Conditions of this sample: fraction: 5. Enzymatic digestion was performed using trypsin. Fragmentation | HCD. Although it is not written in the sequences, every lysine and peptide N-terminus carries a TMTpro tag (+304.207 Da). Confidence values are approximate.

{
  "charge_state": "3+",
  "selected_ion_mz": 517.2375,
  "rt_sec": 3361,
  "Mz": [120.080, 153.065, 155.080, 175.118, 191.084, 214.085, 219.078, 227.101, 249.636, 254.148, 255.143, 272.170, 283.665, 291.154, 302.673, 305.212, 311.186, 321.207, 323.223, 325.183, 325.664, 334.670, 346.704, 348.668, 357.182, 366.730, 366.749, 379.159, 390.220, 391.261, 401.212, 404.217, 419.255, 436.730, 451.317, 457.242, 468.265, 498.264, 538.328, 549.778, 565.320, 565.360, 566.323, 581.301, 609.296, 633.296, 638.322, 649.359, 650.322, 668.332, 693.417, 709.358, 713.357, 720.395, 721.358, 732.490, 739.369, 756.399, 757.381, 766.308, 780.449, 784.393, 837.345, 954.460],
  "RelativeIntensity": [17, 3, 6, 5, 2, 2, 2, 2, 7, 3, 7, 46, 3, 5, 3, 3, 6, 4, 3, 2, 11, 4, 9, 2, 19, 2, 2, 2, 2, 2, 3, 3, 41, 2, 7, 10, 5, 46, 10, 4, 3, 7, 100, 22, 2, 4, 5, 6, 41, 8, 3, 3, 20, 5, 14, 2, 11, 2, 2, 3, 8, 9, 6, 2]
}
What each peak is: 120.080 (immonium F); 175.118 (y1+); 191.084 (internal M(ox)A-CO); 219.078 (internal M(ox)A); 227.101 (internal PE); 249.636 (y4++); 255.143 (y2-NH3+); 272.170 (y2+); 291.154 (y5-H3PO4++); 305.212 (intact tag); 334.670 (y6-H3PO4++); 391.261 (a1+); 401.212 (y3+); 419.255 (b1+); 498.264 (y4+); 538.328 (a2+); 566.323 (b2+); 581.301 (y5-H3PO4+); 649.359 (b3-CH4SO+); 668.332 (y6-H3PO4+); 713.357 (b3+); 720.395 (b4-CH4SO+); 739.369 (y7-H3PO4+); 756.399 (a4+); 766.308 (y6+); 784.393 (b4+); 837.345 (y7+); 954.460 (b6-H3PO4+)
Ranking:
- NFM(ox)AST(ph)PEPR - firm
Mods: oxidation on M3 and phosphorylation on T6
Elemental formula: C57[13C]7H102N15[15N]2O23PS